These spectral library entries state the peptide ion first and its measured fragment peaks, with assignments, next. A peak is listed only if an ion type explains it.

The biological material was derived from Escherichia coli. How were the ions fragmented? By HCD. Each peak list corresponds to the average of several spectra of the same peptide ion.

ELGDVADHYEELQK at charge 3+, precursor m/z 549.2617
```
129.102 = 66% = y1-H2O
130.086 = 38% = y1-NH3
136.076 = 84% = immonium Y
147.113 = 64% = y1
215.139 = 100% = a2
225.123 = 65% = b2-H2O
243.134 = 9% = b2
257.161 = 19% = y2-H2O
258.145 = 31% = y2-NH3
272.124 = 18% = GDV internal
275.171 = 16% = y2
324.130 = 13% = ADH internal
388.255 = 11% = y3
397.172 = 24% = b4-H2O
473.735 = 19% = y7^2
531.248 = 15% = y8^2
566.767 = 29% = y9^2
616.305 = 21% = y10^2
646.340 = 14% = y5
702.325 = 34% = y12^2
809.404 = 26% = y6
946.462 = 11% = y7
1061.490 = 11% = y8
```
Assignment confidence: 0.99

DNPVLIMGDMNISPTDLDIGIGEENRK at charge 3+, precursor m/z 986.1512
```
212.104 = 12% = NP internal
230.078 = 53% = b2
299.136 = 13% = a3
310.214 = 46% = PVL internal
327.132 = 50% = b3
398.205 = 40% = a4
409.173 = 22% = b4-NH3
423.298 = 15% = PVLI internal
426.200 = 100% = b4
522.258 = 34% = b5-NH3
539.285 = 70% = b5
542.248 = 12% = PTDLD internal
635.344 = 16% = b6-NH3
652.370 = 34% = b6
732.370 = 38% = y6
778.903 = 20% = y14^2
822.420 = 36% = y15^2
902.473 = 50% = y8
935.980 = 12% = y17^2
1001.505 = 23% = y18^2
1015.558 = 50% = y9
1087.528 = 58% = y20^2
1130.579 = 23% = y10
1153.054 = 65% = y21^2
1209.599 = 43% = y22^2
1243.668 = 34% = y11
1266.133 = 26% = y23^2
1556.799 = 84% = y14
1643.833 = 76% = y15
```
Assignment confidence: 0.99

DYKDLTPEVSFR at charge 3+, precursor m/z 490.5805
```
120.081 = 26% = immonium F
136.076 = 25% = immonium Y
158.092 = 8% = y1-NH3
171.113 = 8% = TP-CO internal
175.119 = 32% = y1
199.108 = 33% = TP internal
227.102 = 40% = PE internal
244.128 = 6% = KD internal
251.102 = 34% = a2
279.097 = 5% = b2
305.160 = 6% = y2-NH3
322.187 = 8% = y2
326.171 = 5% = PEV internal
357.213 = 6% = KDL internal
358.689 = 12% = y6-H2O^2
367.695 = 69% = y6^2
389.181 = 4% = b3-H2O
392.192 = 5% = y3-NH3
407.192 = 6% = b3
409.219 = 53% = y3
458.260 = 12% = KDLT internal
504.207 = 8% = b4-H2O
508.288 = 100% = y4
522.219 = 22% = b4
607.307 = 5% = a5
619.319 = 17% = y5-H2O
635.302 = 26% = b5
637.329 = 68% = y5
716.373 = 4% = y6-H2O
717.362 = 8% = y6-NH3
718.342 = 15% = b6-H2O
734.382 = 85% = y6
736.355 = 21% = b6
```
Assignment confidence: 0.99

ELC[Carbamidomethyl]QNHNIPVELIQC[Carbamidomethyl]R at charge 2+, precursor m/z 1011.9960
```
175.119 = 7% = y1
197.128 = 2% = PV internal
215.139 = 3% = a2
243.133 = 2% = b2
318.123 = 2% = y2-NH3
326.171 = 3% = PVE internal
335.149 = 5% = y2
365.193 = 2% = HNI internal
366.152 = 2% = NHN internal
385.155 = 5% = b3-H2O
403.167 = 2% = b3
446.181 = 3% = y3-NH3
463.208 = 11% = y3
479.236 = 2% = NHNI internal
576.292 = 7% = y4
645.266 = 2% = b5
689.376 = 12% = y5
689.866 = 4% = y11^2
746.888 = 2% = y12^2
754.329 = 6% = a6
764.318 = 4% = b6-H2O
765.306 = 2% = b6-NH3
782.324 = 10% = b6
802.407 = 3% = y13-NH3^2
810.918 = 2% = y13^2
818.419 = 8% = y6
868.374 = 4% = a7
878.354 = 8% = b7-H2O
879.345 = 7% = b7-NH3
882.419 = 3% = y14-NH3^2
890.933 = 8% = y14^2
896.367 = 23% = b7
917.487 = 3% = y7
947.470 = 3% = y15^2
981.457 = 7% = a8
991.441 = 9% = b8-H2O
992.432 = 8% = b8-NH3
996.526 = 2% = y8-H2O
997.515 = 3% = y8-NH3
1002.993 = 25% = p-H2O^2
1003.488 = 41% = p-NH3^2
1009.451 = 28% = b8
1014.540 = 100% = y8
1127.624 = 19% = y9
1224.642 = 2% = y10-NH3
1241.667 = 24% = y10
1334.619 = 3% = b11
1378.719 = 14% = y11
1447.702 = 2% = b12
1492.768 = 6% = y12
1560.787 = 3% = b13
1620.825 = 2% = y13
```
Assignment confidence: 0.99